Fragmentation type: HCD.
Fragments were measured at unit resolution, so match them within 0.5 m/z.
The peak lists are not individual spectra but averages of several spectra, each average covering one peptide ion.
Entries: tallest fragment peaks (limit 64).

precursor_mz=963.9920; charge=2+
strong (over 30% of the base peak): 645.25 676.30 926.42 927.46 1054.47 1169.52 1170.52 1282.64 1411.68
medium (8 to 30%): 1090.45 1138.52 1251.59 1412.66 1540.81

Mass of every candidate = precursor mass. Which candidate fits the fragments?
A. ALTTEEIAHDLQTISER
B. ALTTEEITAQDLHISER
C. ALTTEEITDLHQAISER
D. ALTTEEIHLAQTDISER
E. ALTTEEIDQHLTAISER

Candidate E, ALTTEEIDQHLTAISER.

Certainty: near certain
Peak annotations: b6 at 645.25; y6 at 676.30; y8 at 926.42; y8 isotope at 927.46; y9 at 1054.47; b10 at 1138.52; y10 at 1169.52; y10 isotope at 1170.52; b11 at 1251.59; y11 at 1282.64; y12 at 1411.68; y12 isotope at 1412.66; y13 at 1540.81